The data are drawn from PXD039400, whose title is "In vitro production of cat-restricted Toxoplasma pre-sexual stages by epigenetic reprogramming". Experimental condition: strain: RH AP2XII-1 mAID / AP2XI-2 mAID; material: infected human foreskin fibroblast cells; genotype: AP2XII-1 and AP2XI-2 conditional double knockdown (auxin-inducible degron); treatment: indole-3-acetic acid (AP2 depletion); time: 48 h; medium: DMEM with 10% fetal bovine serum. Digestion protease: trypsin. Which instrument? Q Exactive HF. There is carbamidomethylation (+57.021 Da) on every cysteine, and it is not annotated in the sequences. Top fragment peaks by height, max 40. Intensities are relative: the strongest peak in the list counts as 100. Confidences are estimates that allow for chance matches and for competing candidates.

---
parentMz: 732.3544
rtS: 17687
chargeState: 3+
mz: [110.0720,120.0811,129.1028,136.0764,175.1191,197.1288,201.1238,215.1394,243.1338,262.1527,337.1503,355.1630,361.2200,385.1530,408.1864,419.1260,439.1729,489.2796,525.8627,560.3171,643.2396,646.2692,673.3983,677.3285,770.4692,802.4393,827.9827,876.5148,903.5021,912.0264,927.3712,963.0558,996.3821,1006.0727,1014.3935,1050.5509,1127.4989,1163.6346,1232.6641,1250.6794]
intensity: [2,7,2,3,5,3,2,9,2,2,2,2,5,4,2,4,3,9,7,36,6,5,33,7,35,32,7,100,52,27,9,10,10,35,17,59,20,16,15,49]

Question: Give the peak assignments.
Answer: 175.1191 -> y_1; 262.1527 -> y_2; 361.2200 -> y_3; 489.2796 -> y_4; 560.3171 -> y_5; 673.3983 -> y_6; 802.4393 -> y_7; 903.5021 -> y_8; 1050.5509 -> y_9; 1163.6346 -> y_10; 1250.6794 -> y_11; 243.1338 -> b_2; 1232.6641 -> y_11-H2O; 385.1530 -> b_3-H2O; 643.2396 -> b_5-H2O; 927.3712 -> b_7-H2O; 1014.3935 -> b_8-H2O; 1127.4989 -> b_9-H2O; 215.1394 -> a_2; 201.1238 -> int. SI; 419.1260 -> int. CEE; 110.0720 -> H immonium; 120.0811 -> F immonium

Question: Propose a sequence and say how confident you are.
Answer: EICEEFHSIFTELAQVSR (prob. 99%)